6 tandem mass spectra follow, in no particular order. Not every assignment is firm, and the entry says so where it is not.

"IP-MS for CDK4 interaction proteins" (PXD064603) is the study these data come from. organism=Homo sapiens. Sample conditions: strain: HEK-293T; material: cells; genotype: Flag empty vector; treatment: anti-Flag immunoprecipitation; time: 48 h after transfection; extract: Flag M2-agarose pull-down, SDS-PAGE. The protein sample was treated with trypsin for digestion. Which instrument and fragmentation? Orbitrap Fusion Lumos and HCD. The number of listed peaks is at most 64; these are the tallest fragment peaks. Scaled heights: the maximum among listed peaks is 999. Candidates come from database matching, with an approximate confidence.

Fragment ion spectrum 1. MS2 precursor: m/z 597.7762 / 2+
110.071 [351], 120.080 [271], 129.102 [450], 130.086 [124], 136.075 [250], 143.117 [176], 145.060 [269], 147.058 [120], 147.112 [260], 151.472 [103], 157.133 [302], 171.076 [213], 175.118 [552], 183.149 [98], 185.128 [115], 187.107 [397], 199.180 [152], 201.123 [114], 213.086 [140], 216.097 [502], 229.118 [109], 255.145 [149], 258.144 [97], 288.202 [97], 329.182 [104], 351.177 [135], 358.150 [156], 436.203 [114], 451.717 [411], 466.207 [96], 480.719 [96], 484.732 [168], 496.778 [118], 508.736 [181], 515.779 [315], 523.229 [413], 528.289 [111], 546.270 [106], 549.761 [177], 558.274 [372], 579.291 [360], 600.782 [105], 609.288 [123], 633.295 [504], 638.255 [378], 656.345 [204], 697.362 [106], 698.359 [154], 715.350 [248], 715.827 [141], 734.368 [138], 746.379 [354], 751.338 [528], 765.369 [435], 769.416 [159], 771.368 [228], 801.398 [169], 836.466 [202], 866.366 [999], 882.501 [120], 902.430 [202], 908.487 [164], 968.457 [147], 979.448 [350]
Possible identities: {"SGALDLDSC[+71.0371]SR": "70%", "none of these": "30%"}
What each peak is:
110.071 [351] none, 120.080 [271] none, 129.102 [450] none, 130.086 [124] none, 136.075 [250] none, 143.117 [176] none, 145.060 [269] b_2, 147.058 [120] none, 147.112 [260] none, 151.472 [103] none, 157.133 [302] none, 171.076 [213] none, 175.118 [552] y_1, 183.149 [98] none, 185.128 [115] none, 187.107 [397] none, 199.180 [152] none, 201.123 [114] none, 213.086 [140] none, 216.097 [502] b_3, 229.118 [109] none, 255.145 [149] none, 258.144 [97] none, 288.202 [97] none, 329.182 [104] b_4, 351.177 [135] none, 358.150 [156] none, 436.203 [114] none, 451.717 [411] none, 466.207 [96] none, 480.719 [96] none, 484.732 [168] none, 496.778 [118] none, 508.736 [181] none, 515.779 [315] none, 523.229 [413] y_4, 528.289 [111] none, 546.270 [106] none, 549.761 [177] none, 558.274 [372] none, 579.291 [360] none, 600.782 [105] none, 609.288 [123] none, 633.295 [504] none, 638.255 [378] y_5, 656.345 [204] none, 697.362 [106] none, 698.359 [154] none, 715.350 [248] none, 715.827 [141] none, 734.368 [138] none, 746.379 [354] none, 751.338 [528] y_6, 765.369 [435] none, 769.416 [159] none, 771.368 [228] none, 801.398 [169] none, 836.466 [202] none, 866.366 [999] y_7, 882.501 [120] none, 902.430 [202] none, 908.487 [164] none, 968.457 [147] none, 979.448 [350] y_8

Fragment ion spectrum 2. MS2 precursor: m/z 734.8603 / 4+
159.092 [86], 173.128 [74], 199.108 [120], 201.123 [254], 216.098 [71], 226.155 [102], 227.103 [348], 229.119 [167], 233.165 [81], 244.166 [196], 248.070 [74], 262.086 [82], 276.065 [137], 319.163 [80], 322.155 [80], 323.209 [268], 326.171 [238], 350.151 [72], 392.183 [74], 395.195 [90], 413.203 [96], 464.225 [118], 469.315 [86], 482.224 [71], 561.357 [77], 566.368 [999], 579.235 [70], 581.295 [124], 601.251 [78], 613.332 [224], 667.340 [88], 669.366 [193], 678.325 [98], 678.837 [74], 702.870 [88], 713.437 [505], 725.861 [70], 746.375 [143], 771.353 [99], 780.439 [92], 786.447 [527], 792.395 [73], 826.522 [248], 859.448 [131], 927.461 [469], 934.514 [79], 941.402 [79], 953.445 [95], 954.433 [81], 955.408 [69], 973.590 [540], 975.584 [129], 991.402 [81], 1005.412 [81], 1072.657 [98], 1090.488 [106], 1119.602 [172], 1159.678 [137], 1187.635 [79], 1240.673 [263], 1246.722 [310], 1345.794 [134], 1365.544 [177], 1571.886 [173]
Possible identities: {"DC[+57.0215]GC[+57.0215]K[+14.0157]PC[+57.0215]IC[+57.0215]TVPEVSSVFIFPPKPK": "80%", "none of these": "20%"}
What each peak is:
159.092 [86] none, 173.128 [74] int(TV-CO), 199.108 [120] int(PE-CO), 201.123 [254] int(TV), 216.098 [71] none, 226.155 [102] y_2-H2O, 227.103 [348] int(PE), 229.119 [167] int(EV), 233.165 [81] none, 244.166 [196] y_2, 248.070 [74] a_2, 262.086 [82] int(C[+57.0215]T), 276.065 [137] b_2, 319.163 [80] none, 322.155 [80] none, 323.209 [268] int(PPK), 326.171 [238] int(VPE), 350.151 [72] none, 392.183 [74] none, 395.195 [90] none, 413.203 [96] int(PEVS), 464.225 [118] none, 469.315 [86] y_4, 482.224 [71] none, 561.357 [77] none, 566.368 [999] y_5, 579.235 [70] none, 581.295 [124] none, 601.251 [78] none, 613.332 [224] none, 667.340 [88] none, 669.366 [193] none, 678.325 [98] none, 678.837 [74] none, 702.870 [88] none, 713.437 [505] y_6, 725.861 [70] none, 746.375 [143] none, 771.353 [99] none, 780.439 [92] none, 786.447 [527] y_14++, 792.395 [73] none, 826.522 [248] y_7, 859.448 [131] none, 927.461 [469] none, 934.514 [79] none, 941.402 [79] none, 953.445 [95] none, 954.433 [81] none, 955.408 [69] none, 973.590 [540] y_8, 975.584 [129] none, 991.402 [81] none, 1005.412 [81] none, 1072.657 [98] y_9, 1090.488 [106] none, 1119.602 [172] none, 1159.678 [137] none, 1187.635 [79] none, 1240.673 [263] none, 1246.722 [310] y_11, 1345.794 [134] y_12, 1365.544 [177] b_11, 1571.886 [173] y_14

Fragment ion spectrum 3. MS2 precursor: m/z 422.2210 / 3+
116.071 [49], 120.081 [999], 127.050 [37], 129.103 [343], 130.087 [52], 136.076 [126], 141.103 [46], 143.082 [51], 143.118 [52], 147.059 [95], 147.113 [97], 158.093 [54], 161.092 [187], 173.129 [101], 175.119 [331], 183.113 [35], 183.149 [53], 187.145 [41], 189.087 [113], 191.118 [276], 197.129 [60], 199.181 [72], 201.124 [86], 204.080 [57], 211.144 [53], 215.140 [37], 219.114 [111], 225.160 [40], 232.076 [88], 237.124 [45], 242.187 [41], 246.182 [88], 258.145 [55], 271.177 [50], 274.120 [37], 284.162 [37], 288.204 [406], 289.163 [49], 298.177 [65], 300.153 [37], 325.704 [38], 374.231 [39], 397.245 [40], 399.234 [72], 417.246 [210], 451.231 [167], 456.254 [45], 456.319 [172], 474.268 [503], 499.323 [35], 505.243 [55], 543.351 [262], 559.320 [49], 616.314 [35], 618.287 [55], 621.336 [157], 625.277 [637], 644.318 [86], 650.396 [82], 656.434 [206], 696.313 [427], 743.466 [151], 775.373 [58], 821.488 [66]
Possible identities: {"KIGC[+71.0371]GNFGELR": "75%", "none of these": "25%"}
What each peak is:
116.071 [49] none, 120.081 [999] imm. F, 127.050 [37] none, 129.103 [343] none, 130.087 [52] none, 136.076 [126] none, 141.103 [46] b_3-H2O++, 143.082 [51] none, 143.118 [52] none, 147.059 [95] none, 147.113 [97] none, 158.093 [54] y_1-NH3, 161.092 [187] none, 173.129 [101] none, 175.119 [331] y_1, 183.113 [35] none, 183.149 [53] none, 187.145 [41] none, 189.087 [113] none, 191.118 [276] none, 197.129 [60] none, 199.181 [72] none, 201.124 [86] none, 204.080 [57] none, 211.144 [53] none, 215.140 [37] none, 219.114 [111] none, 225.160 [40] b_2-NH3, 232.076 [88] none, 237.124 [45] none, 242.187 [41] b_2, 246.182 [88] none, 258.145 [55] none, 271.177 [50] y_2-NH3, 274.120 [37] none, 284.162 [37] none, 288.204 [406] y_2, 289.163 [49] none, 298.177 [65] none, 300.153 [37] int(GEL), 325.704 [38] none, 374.231 [39] none, 397.245 [40] none, 399.234 [72] y_3-H2O, 417.246 [210] y_3, 451.231 [167] none, 456.254 [45] y_4-H2O, 456.319 [172] none, 474.268 [503] y_4, 499.323 [35] none, 505.243 [55] none, 543.351 [262] none, 559.320 [49] none, 616.314 [35] none, 618.287 [55] none, 621.336 [157] y_5, 625.277 [637] none, 644.318 [86] b_6, 650.396 [82] none, 656.434 [206] none, 696.313 [427] none, 743.466 [151] none, 775.373 [58] y_7-NH3, 821.488 [66] none

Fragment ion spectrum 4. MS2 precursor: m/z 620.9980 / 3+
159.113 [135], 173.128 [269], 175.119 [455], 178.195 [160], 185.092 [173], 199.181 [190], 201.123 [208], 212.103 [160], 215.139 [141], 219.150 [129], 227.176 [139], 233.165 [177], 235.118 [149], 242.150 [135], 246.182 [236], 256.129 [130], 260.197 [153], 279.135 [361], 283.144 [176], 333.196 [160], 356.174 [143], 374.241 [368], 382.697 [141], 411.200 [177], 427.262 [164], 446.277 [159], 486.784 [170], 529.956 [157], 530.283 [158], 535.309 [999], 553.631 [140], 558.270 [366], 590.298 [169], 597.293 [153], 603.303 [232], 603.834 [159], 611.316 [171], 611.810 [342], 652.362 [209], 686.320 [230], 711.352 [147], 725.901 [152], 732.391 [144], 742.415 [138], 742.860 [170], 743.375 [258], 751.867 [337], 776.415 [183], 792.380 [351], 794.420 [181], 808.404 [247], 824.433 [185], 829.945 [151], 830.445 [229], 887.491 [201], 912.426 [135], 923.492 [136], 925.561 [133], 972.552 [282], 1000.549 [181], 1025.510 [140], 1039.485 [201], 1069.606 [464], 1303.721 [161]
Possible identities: {"TTAHFPHPPQC[+71.0371]TLLVK": "70%", "none of these": "30%"}
What each peak is:
159.113 [135] none, 173.128 [269] none, 175.119 [455] none, 178.195 [160] none, 185.092 [173] b_2-H2O, 199.181 [190] none, 201.123 [208] none, 212.103 [160] none, 215.139 [141] none, 219.150 [129] none, 227.176 [139] none, 233.165 [177] none, 235.118 [149] none, 242.150 [135] none, 246.182 [236] y_2, 256.129 [130] b_3-H2O, 260.197 [153] none, 279.135 [361] none, 283.144 [176] none, 333.196 [160] none, 356.174 [143] int(AHF), 374.241 [368] none, 382.697 [141] none, 411.200 [177] b_4, 427.262 [164] none, 446.277 [159] none, 486.784 [170] y_8++, 529.956 [157] y_13+++, 530.283 [158] none, 535.309 [999] y_9++, 553.631 [140] y_14+++, 558.270 [366] b_5, 590.298 [169] none, 597.293 [153] none, 603.303 [232] none, 603.834 [159] y_10++, 611.316 [171] none, 611.810 [342] none, 652.362 [209] y_11++, 686.320 [230] b_12-H2O++, 711.352 [147] int(PPQC[+71.0371]TL), 725.901 [152] y_12++, 732.391 [144] none, 742.415 [138] none, 742.860 [170] b_13-H2O++, 743.375 [258] none, 751.867 [337] b_13++, 776.415 [183] none, 792.380 [351] b_7, 794.420 [181] y_13++, 808.404 [247] b_14++, 824.433 [185] none, 829.945 [151] y_14++, 830.445 [229] y_14++ isotope, 887.491 [201] none, 912.426 [135] none, 923.492 [136] none, 925.561 [133] none, 972.552 [282] y_8, 1000.549 [181] none, 1025.510 [140] none, 1039.485 [201] none, 1069.606 [464] y_9, 1303.721 [161] y_11

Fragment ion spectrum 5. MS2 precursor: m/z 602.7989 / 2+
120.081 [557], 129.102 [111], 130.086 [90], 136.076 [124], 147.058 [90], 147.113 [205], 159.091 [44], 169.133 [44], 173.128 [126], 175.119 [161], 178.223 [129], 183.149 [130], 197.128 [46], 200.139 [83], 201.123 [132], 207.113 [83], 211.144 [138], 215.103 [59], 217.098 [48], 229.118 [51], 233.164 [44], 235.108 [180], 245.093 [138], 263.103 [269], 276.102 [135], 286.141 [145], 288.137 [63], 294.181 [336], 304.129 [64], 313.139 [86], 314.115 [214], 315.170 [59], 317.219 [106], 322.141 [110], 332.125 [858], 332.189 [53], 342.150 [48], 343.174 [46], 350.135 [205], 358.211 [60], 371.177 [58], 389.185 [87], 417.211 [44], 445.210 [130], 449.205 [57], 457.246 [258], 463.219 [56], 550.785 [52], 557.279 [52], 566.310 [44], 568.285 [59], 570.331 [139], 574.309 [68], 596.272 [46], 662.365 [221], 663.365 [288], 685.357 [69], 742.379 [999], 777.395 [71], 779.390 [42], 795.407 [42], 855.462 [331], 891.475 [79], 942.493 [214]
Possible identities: {"[+27.9949]-SFSLGDIYFK": "85%", "none of these": "15%"}
What each peak is:
120.081 [557] imm. F, 129.102 [111] y_1-H2O, 130.086 [90] y_1-NH3, 136.076 [124] imm. Y, 147.058 [90] none, 147.113 [205] y_1, 159.091 [44] none, 169.133 [44] none, 173.128 [126] int(SL-CO), 175.119 [161] none, 178.223 [129] none, 183.149 [130] none, 197.128 [46] none, 200.139 [83] none, 201.123 [132] int(SL), 207.113 [83] none, 211.144 [138] none, 215.103 [59] none, 217.098 [48] none, 229.118 [51] int(DI), 233.164 [44] none, 235.108 [180] a_2, 245.093 [138] b_2-H2O, 263.103 [269] b_2, 276.102 [135] none, 286.141 [145] int(LGD), 288.137 [63] none, 294.181 [336] y_2, 304.129 [64] none, 313.139 [86] none, 314.115 [214] none, 315.170 [59] none, 317.219 [106] none, 322.141 [110] a_3, 332.125 [858] b_3-H2O, 332.189 [53] none, 342.150 [48] none, 343.174 [46] none, 350.135 [205] b_3, 358.211 [60] none, 371.177 [58] none, 389.185 [87] none, 417.211 [44] none, 445.210 [130] b_4-H2O, 449.205 [57] int(GDIY), 457.246 [258] y_3, 463.219 [56] b_4, 550.785 [52] none, 557.279 [52] none, 566.310 [44] none, 568.285 [59] none, 570.331 [139] y_4, 574.309 [68] none, 596.272 [46] none, 662.365 [221] none, 663.365 [288] none, 685.357 [69] y_5, 742.379 [999] y_6, 777.395 [71] none, 779.390 [42] none, 795.407 [42] none, 855.462 [331] y_7, 891.475 [79] none, 942.493 [214] y_8

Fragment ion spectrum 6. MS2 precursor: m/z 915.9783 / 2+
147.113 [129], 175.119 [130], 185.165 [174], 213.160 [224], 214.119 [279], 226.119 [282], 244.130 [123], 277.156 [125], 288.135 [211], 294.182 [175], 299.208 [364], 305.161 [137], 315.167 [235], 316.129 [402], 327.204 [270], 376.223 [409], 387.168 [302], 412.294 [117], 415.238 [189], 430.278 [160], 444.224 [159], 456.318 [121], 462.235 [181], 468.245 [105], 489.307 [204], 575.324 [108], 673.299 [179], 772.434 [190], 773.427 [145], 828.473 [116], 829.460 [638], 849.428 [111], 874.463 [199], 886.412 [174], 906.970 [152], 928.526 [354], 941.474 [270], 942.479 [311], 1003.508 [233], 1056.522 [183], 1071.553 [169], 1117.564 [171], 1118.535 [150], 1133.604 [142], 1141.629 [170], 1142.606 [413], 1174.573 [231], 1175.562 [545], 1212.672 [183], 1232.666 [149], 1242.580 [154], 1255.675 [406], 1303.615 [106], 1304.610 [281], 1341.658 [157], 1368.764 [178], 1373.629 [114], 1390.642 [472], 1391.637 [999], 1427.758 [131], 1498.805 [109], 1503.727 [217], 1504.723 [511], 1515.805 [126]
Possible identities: {"[+57.0215]-QFASQANVVGPWIQTK": "45%", "none of these": "55%"}
What each peak is:
147.113 [129] y_1, 175.119 [130] none, 185.165 [174] none, 213.160 [224] none, 214.119 [279] none, 226.119 [282] none, 244.130 [123] none, 277.156 [125] none, 288.135 [211] none, 294.182 [175] none, 299.208 [364] none, 305.161 [137] a_2, 315.167 [235] none, 316.129 [402] b_2-NH3, 327.204 [270] none, 376.223 [409] y_3, 387.168 [302] b_3-NH3, 412.294 [117] none, 415.238 [189] none, 430.278 [160] none, 444.224 [159] none, 456.318 [121] none, 462.235 [181] none, 468.245 [105] none, 489.307 [204] y_4, 575.324 [108] none, 673.299 [179] b_6-NH3, 772.434 [190] y_6, 773.427 [145] none, 828.473 [116] none, 829.460 [638] y_7, 849.428 [111] none, 874.463 [199] none, 886.412 [174] b_8-NH3, 906.970 [152] precursor-H2O++, 928.526 [354] y_8, 941.474 [270] none, 942.479 [311] none, 1003.508 [233] none, 1056.522 [183] none, 1071.553 [169] none, 1117.564 [171] none, 1118.535 [150] none, 1133.604 [142] none, 1141.629 [170] y_10, 1142.606 [413] none, 1174.573 [231] none, 1175.562 [545] none, 1212.672 [183] y_11, 1232.666 [149] none, 1242.580 [154] none, 1255.675 [406] none, 1303.615 [106] none, 1304.610 [281] none, 1341.658 [157] none, 1368.764 [178] none, 1373.629 [114] none, 1390.642 [472] none, 1391.637 [999] none, 1427.758 [131] y_13, 1498.805 [109] y_14, 1503.727 [217] none, 1504.723 [511] none, 1515.805 [126] none